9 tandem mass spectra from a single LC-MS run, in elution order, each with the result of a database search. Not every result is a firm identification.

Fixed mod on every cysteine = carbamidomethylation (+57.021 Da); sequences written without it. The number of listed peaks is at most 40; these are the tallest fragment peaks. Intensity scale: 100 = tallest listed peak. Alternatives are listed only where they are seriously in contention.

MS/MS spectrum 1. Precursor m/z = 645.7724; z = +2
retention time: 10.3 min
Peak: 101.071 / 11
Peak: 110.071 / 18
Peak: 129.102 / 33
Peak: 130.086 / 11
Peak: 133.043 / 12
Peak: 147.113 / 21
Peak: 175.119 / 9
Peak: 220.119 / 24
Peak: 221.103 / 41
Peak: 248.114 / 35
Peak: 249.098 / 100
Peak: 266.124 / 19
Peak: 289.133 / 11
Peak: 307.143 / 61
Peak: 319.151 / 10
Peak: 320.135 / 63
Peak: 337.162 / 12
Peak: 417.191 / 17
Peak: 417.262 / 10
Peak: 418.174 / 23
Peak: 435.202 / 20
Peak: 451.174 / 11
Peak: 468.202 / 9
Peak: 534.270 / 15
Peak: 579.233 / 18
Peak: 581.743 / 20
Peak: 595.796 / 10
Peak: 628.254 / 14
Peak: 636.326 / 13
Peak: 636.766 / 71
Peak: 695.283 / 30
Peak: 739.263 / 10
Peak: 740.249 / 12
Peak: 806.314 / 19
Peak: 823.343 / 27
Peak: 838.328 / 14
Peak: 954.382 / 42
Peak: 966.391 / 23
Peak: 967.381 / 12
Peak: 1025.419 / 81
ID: QHAMQ(+0.98)CVQCK
Match confidence: 90%
Theoretical neutral mass: 1289.5315 Da; Bonds covered: 8 of 9; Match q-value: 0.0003; Source protein: Four and a half LIM domains protein 2 (FHL2, Q14192); Protein's organism: Homo sapiens; Order taken from the database: Q5-C6
Peak identities: 147.113 = y1 +K, 307.143 = y2 +C, 435.202 = y3 +Q, 534.270 = y4 +V, 823.343 = y6 +Q(+0.98)C, 954.382 = y7 +M, 1025.419 = y8 +A, 581.743 = y9^2+ +H, 266.124 = b2 +QH, 337.162 = b3 +A, 468.202 = b4 +M, 129.102 = y1-H2O, 130.086 = y1-NH3, 289.133 = y2-H2O, 417.191 = y3-H2O, 418.174 = y3-NH3, 806.314 = y6-NH3, 248.114 = b2-H2O, 249.098 = b2-NH3, 319.151 = b3-H2O, 320.135 = b3-NH3, 451.174 = b4-NH3, 579.233 = b5-H2O, 739.263 = b6-H2O, 740.249 = b6-NH3, 838.328 = b7-H2O, 966.391 = b8-H2O, 967.381 = b8-NH3, 101.071 = a1, 636.766 = precursor-H2O^2+, 110.071 = Imm-H, 133.043 = Imm-C(cam)

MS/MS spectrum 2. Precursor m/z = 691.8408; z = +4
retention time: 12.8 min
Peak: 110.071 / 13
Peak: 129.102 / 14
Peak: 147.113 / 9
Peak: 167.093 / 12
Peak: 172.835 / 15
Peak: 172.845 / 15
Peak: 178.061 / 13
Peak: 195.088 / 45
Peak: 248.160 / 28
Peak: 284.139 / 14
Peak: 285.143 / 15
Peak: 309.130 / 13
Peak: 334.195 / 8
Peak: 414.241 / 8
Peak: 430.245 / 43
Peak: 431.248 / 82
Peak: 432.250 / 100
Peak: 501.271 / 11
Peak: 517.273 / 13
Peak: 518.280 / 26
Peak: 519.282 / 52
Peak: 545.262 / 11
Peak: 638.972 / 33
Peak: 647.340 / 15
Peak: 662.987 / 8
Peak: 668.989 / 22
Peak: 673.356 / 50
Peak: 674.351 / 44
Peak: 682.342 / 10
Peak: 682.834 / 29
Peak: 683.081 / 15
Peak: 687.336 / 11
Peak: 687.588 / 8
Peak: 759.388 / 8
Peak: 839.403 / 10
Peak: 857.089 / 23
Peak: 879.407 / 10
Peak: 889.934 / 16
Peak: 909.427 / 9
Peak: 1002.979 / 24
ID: GHNILSHPETQSQNSADRNVSKDTK with an M+1 precursor
Match confidence: 90%
Theoretical neutral mass: 2762.3332 Da; Bonds covered: 7 of 24; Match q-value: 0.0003; Source protein: Cardiomyopathy-associated protein 5 (CMYA5, Q8N3K9); Protein's organism: Homo sapiens; Order taken from the database: G1-H2, I4-H7, P8-E9, Q11-D23
Peak identities: 147.113 = y1 +K, 248.160 = y2 +T, 839.403 = y15^2+, 889.934 = y16^2+ +T, 1002.979 = y18^2+ +PE, 668.989 = y18^3+, 857.089 = y23^3+, 195.088 = b2 +GH, 309.130 = b3 +N, 759.388 = b7, 129.102 = y1-H2O, 167.093 = a2, 687.336 = precursor-NH3^4+, 110.071 = Imm-H, 687.588 = precursor-NH3^4+ M+1

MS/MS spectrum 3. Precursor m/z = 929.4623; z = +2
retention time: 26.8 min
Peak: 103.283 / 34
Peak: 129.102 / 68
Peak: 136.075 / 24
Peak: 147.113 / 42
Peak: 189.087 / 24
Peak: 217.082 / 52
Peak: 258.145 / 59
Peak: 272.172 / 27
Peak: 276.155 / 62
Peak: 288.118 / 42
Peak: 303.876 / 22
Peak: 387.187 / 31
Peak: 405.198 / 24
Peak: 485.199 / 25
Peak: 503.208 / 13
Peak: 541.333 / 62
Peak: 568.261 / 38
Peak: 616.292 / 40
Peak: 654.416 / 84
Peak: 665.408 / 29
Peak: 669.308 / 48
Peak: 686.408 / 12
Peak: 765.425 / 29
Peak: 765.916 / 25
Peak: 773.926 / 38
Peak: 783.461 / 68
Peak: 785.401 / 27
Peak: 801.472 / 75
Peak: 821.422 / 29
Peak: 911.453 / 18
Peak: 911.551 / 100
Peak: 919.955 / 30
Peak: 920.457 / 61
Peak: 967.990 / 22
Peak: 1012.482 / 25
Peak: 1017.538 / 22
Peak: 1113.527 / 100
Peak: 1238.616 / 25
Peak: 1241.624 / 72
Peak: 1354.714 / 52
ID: SEASQLKTETITYEEK with an M+1 precursor
Match confidence: 99%
Theoretical neutral mass: 1855.9051 Da; Bonds covered: 11 of 15; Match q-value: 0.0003; Source protein: Trafficking kinesin-binding protein 1 (TRAK1, Q9UPV9); Protein's organism: Homo sapiens; Order taken from the database: S1-E2, S4-Q5, E9-I11
Peak identities: 147.113 = y1 +K, 276.155 = y2 +E, 405.198 = y3 +E, 568.261 = y4 +Y, 669.308 = y5 +T, 1012.482 = y8 +ETI, 1113.527 = y9 +T, 1241.624 = y10 +K, 1354.714 = y11 +L, 785.401 = y13^2+ +SQ, 217.082 = b2 +SE, 288.118 = b3 +A, 503.208 = b5 +SQ, 616.292 = b6 +L, 129.102 = y1-H2O, 258.145 = y2-H2O, 387.187 = y3-H2O, 485.199 = b5-H2O, 189.087 = a2, 919.955 = precursor-H2O^2+, 136.075 = Imm-Y, 920.457 = precursor-H2O^2+ M+1

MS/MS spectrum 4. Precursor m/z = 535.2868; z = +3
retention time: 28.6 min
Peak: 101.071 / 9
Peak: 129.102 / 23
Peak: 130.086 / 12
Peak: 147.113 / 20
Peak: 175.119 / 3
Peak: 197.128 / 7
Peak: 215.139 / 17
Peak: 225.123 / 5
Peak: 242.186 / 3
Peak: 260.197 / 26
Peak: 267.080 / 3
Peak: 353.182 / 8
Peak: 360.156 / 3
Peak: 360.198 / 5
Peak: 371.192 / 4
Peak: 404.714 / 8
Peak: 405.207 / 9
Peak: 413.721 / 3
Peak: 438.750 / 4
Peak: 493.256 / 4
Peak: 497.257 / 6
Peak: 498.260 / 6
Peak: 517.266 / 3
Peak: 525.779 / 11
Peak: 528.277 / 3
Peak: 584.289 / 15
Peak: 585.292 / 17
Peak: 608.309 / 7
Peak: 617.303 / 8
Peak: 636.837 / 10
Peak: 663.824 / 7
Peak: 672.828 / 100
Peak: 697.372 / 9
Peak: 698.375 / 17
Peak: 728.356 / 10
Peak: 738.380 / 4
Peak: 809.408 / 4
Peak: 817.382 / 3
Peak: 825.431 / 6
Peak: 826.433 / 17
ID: ERLEAQ(+0.98)TRPFDLK
Match confidence: 85%
Theoretical neutral mass: 1602.8366 Da; Bonds covered: 5 of 12; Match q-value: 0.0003; Source protein: Myosin-7 (MYH7, P12883); Protein's organism: Homo sapiens; Order taken from the database: E1-E4, A5-Q6, T7-R8, P9-D11
Peak identities: 147.113 = y1 +K, 260.197 = y2 +L, 438.750 = y7^2+, 528.277 = b4, 728.356 = b6 +AQ(+0.98), 493.256 = b8^2+ +TR, 672.828 = b11^2+ +PFD, 129.102 = y1-H2O, 130.086 = y1-NH3, 242.186 = y2-H2O, 663.824 = b11-H2O^2+, 360.156 = internal PFD

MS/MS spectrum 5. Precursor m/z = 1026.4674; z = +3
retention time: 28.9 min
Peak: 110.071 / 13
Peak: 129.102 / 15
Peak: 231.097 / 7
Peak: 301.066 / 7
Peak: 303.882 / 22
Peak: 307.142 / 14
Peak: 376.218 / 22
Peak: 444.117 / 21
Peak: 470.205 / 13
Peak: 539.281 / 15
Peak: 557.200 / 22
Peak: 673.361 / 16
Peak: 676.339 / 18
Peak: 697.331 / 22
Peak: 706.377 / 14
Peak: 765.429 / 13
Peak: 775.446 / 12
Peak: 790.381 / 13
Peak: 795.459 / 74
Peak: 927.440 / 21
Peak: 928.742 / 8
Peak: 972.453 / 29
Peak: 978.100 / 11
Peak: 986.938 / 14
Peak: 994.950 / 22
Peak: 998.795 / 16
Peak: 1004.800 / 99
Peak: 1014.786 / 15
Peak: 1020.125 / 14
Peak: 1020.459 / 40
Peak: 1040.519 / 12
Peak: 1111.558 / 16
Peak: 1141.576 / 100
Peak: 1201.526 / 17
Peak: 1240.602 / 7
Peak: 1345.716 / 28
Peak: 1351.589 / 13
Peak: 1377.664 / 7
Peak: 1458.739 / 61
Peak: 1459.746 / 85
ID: SRW(+31.99)QEGNVFSCSVMHEALHNHYTQK
Match confidence: 20%
Competing matches: SRWQEGNVFSCSVM(+31.99)HEALHNHYTQK - 20%
Localization is not certain.
Peak identities (top candidate): 376.218 = y3 +TQK, 539.281 = y4 +Y, 676.339 = y5 +H, 790.381 = y6 +N, 927.440 = y7 +H, 1040.519 = y8 +L, 1111.558 = y9 +A, 1240.602 = y10 +E, 1377.664 = y11 +H, 1201.526 = b20^2+, 1351.589 = b22^2+ +HY, 129.102 = y1-H2O, 1020.459 = precursor-H2O^3+, 110.071 = Imm-H

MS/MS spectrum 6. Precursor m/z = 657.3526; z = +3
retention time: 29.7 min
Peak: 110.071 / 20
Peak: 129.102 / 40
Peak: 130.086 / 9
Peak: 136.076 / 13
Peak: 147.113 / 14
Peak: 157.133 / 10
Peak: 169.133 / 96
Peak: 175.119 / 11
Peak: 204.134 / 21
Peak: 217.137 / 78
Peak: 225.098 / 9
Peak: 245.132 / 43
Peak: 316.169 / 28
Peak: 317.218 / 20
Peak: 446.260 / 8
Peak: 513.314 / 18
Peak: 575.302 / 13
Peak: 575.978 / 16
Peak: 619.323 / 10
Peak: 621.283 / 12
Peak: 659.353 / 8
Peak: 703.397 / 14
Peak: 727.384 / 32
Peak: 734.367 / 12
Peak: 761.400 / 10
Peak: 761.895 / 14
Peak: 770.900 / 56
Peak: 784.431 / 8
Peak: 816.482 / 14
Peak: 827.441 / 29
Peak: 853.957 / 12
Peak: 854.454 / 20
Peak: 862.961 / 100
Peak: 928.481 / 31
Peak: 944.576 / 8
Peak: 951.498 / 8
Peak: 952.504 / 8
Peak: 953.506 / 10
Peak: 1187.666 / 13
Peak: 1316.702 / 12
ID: LMALSHENEKLKEELGK with an M+1 precursor
Match confidence: 99%
Theoretical neutral mass: 1968.0350 Da; Bonds covered: 15 of 16; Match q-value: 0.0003; Source protein: Optineurin (OPTN, Q96CV9); Protein's organism: Homo sapiens; Order taken from the database: N8-E9
Peak identities: 147.113 = y1 +K, 204.134 = y2 +G, 317.218 = y3 +L, 446.260 = y4 +E, 575.302 = y5 +E, 703.397 = y6 +K, 816.482 = y7 +L, 944.576 = y8 +K, 1187.666 = y10 +NE, 1316.702 = y11 +E, 727.384 = y12^2+ +H, 770.900 = y13^2+ +S, 827.441 = y14^2+ +L, 862.961 = y15^2+ +A, 928.481 = y16^2+ +M, 619.323 = y16^3+, 245.132 = b2 +LM, 316.169 = b3 +A, 129.102 = y1-H2O, 130.086 = y1-NH3, 761.895 = y13-H2O^2+, 853.957 = y15-H2O^2+, 854.454 = y15-NH3^2+, 217.137 = a2, 225.098 = internal SH, 110.071 = Imm-H

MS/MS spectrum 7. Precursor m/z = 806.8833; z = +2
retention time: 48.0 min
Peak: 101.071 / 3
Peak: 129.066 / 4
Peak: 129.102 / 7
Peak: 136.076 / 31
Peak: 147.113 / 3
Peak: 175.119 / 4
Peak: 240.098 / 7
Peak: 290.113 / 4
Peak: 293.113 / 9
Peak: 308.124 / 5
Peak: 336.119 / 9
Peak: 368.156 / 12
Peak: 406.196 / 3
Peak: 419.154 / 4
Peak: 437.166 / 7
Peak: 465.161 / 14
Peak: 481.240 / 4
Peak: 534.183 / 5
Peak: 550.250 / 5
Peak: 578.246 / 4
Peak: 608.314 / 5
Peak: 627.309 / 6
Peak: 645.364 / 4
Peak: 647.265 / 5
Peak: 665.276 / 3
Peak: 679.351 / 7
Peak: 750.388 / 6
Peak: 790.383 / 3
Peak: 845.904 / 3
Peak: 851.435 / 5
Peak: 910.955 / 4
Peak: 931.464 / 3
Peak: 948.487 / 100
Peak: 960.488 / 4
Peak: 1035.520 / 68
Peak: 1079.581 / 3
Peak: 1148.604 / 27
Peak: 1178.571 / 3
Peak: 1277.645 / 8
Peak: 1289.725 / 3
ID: N(+0.98)GYELSPTAAANFTR
Match confidence: 98%
Theoretical neutral mass: 1611.7529 Da; Bonds covered: 9 of 14; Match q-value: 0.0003; Source protein: Proteasome subunit beta type-2 (PSMB2, P49721); Protein's organism: Homo sapiens; Order taken from the database: N1-Y3, A11-T14
Peak identities: 175.119 = y1 +R, 608.314 = y5, 679.351 = y6 +A, 750.388 = y7 +A, 851.435 = y8 +T, 948.487 = y9 +P, 1035.520 = y10 +S, 1148.604 = y11 +L, 1277.645 = y12 +E, 336.119 = b3 +N(+0.98)GY, 465.161 = b4 +E, 578.246 = b5 +L, 665.276 = b6 +S, 931.464 = y9-NH3, 647.265 = b6-H2O, 308.124 = a3, 437.166 = a4, 550.250 = a5, 293.113 = internal YE, 406.196 = internal YEL, 136.076 = Imm-Y

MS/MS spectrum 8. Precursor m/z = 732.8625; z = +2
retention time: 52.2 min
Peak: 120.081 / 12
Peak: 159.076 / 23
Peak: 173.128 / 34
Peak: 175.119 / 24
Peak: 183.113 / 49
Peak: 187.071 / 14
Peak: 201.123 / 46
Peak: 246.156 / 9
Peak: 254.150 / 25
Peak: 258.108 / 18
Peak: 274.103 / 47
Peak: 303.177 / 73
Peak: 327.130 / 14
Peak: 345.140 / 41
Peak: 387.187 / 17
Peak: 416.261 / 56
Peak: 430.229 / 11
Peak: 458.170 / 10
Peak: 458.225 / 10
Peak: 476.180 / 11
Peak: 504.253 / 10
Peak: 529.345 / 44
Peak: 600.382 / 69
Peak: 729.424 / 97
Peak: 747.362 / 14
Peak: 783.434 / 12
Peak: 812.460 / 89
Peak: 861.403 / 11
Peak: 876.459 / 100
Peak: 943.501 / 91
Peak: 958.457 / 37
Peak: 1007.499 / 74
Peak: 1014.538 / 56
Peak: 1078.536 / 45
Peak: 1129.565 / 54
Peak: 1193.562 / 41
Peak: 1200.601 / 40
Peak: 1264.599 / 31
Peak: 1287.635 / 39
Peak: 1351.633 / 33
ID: ISADAMM(+15.99)Q(+0.98)ALLGAR
Match confidence: 99%
Theoretical neutral mass: 1463.7112 Da; Bonds covered: 13 of 13; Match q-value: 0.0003; Source protein: Troponin I, cardiac muscle (TNNI3, P19429); Protein's organism: Homo sapiens; Order taken from the database: none
Peak identities: 175.119 = y1 +R, 246.156 = y2 +A, 303.177 = y3 +G, 416.261 = y4 +L, 529.345 = y5 +L, 600.382 = y6 +A, 729.424 = y7 +Q(+0.98), 876.459 = y8 +M(+15.99), 1007.499 = y9 +M, 504.253 = y9^2+, 1078.536 = y10 +A, 1193.562 = y11 +D, 1264.599 = y12 +A, 1351.633 = y13 +S, 201.123 = b2 +IS, 387.187 = b4 +AD, 458.225 = b5 +A, 812.460 = y8-CH4SO, 943.501 = y9-CH4SO, 1014.538 = y10-CH4SO, 1129.565 = y11-CH4SO, 1200.601 = y12-CH4SO, 1287.635 = y13-CH4SO, 183.113 = b2-H2O, 254.150 = b3-H2O, 173.128 = a2, 430.229 = a5, 159.076 = internal SA, 187.071 = internal AD, 258.108 = internal ADA, 274.103 = internal SAD, 345.140 = internal SADA

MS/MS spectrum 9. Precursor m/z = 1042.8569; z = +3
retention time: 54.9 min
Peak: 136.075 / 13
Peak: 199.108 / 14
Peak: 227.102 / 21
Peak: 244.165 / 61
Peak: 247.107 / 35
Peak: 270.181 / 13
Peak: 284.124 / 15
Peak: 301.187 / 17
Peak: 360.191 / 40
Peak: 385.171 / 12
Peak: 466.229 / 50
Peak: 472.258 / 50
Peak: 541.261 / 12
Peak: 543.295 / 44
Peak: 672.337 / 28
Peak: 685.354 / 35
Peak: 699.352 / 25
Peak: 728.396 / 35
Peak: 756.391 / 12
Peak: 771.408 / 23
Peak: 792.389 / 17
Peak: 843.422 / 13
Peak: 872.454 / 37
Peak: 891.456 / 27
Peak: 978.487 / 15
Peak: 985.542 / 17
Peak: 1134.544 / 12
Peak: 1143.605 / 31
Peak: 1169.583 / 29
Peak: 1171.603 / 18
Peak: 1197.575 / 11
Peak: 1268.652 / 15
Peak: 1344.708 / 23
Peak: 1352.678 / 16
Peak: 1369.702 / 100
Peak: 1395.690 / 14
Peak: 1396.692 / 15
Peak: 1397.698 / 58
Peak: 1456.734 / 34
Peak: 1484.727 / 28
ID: no confident match

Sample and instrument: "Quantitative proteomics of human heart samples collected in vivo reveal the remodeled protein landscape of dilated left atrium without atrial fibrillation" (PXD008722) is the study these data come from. The sample derives from Homo sapiens. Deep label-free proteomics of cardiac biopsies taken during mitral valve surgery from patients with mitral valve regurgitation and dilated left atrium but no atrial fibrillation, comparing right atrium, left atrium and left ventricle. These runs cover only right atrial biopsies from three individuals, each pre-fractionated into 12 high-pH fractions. Sample conditions: material: right atrium biopsy; clinical group: mitral valve regurgitation; fraction: 1. Peptides were produced with trypsin as the protease. Acquisition details: instrument Q Exactive, fragmentation HCD.